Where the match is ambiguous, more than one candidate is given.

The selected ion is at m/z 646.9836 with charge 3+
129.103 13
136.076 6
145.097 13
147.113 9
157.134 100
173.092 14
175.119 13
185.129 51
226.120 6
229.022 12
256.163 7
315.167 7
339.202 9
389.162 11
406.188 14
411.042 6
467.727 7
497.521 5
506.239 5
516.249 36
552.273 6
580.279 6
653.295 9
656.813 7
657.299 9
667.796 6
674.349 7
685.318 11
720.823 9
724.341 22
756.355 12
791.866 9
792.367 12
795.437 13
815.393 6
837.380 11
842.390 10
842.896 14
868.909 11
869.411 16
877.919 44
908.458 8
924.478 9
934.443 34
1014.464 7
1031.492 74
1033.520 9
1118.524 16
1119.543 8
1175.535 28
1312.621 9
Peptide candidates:
* AIATAAAGHGSPPGFNNTER - 0.99
Elemental formula: C82H127N27O28; Theoretical neutral mass: 1937.9344 Da; Mass error: -2.8 ppm; Cleavages seen: 13 of 19; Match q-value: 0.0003; Protein match: Ras-specific guanine nucleotide-releasing factor 2 (RASGRF2, O14827); Residues: 883-902; Neutral mass: 1937.929 Da; Peptide ends: one end was not made by the enzyme
Matched peaks: int(AT-CO) at 145.097; a_2 at 157.134; int(AT) at 173.092; y_1 at 175.119; b_2 at 185.129; b_3 at 256.163; int(ATAA) at 315.167; b_4-H2O at 339.202; y_8++ at 467.727; y_9++ at 516.249; y_12++ at 656.813; y_13++ at 685.318; y_14++ at 720.823; y_15++ at 756.355; y_16++ at 791.866; y_16++ 13C at 792.367; y_7 at 837.380; y_17++ at 842.390; y_17++ 13C at 842.896; y_18-H2O++ at 868.909; y_18-NH3++ at 869.411; y_18++ at 877.919; b_11 at 908.458; y_8 at 934.443; y_9-NH3 at 1014.464; y_9 at 1031.492; y_10 at 1118.524; y_11 at 1175.535; y_12 at 1312.621

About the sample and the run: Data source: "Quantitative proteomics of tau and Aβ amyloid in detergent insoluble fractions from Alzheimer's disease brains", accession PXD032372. Sample: Homo sapiens. Sample details: material: frontal cortex; clinical group: Alzheimer's disease. The proteins had been digested by trypsin. Fragmentation: HCD; instrument: Orbitrap Eclipse.